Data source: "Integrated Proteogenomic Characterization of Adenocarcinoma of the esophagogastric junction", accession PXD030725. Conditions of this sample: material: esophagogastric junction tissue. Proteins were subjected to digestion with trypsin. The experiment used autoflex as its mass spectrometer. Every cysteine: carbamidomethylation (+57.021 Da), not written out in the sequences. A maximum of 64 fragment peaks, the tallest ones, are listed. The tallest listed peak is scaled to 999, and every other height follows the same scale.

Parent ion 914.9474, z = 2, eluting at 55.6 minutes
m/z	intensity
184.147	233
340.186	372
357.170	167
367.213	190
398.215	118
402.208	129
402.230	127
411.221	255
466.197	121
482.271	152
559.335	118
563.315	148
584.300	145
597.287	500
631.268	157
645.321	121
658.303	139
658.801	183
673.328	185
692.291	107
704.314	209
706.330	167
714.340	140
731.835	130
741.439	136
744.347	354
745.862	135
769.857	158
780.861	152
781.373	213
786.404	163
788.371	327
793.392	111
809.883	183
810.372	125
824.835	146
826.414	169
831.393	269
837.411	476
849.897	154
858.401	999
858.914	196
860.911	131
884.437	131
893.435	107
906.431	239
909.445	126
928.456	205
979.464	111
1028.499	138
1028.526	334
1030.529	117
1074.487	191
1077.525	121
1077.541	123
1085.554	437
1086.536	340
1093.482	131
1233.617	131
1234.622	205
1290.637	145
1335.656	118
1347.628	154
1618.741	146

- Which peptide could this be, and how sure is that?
  LPEAADFGTTSSLHFVH (confident)

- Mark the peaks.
  * 858.401 = y16^2
* 597.287 = b6
* 837.411 = b16^2
* 340.186 = b3
* 744.347 = b7
* 1028.526 = y9
* 411.221 = b4
* 906.431 = p-NH3^2
* 809.883 = y15^2
* 826.414 = y7
* 631.268 = internal PEAADF
* 1347.628 = y12
* 1618.741 = y15
* 1290.637 = b13
* 714.340 = b14^2
* 402.208 = y3
* 909.445 = y8-H2O
* 398.215 = internal LHF

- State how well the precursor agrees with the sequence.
  m/z (calc) = 914.9469; error = +0.6 ppm.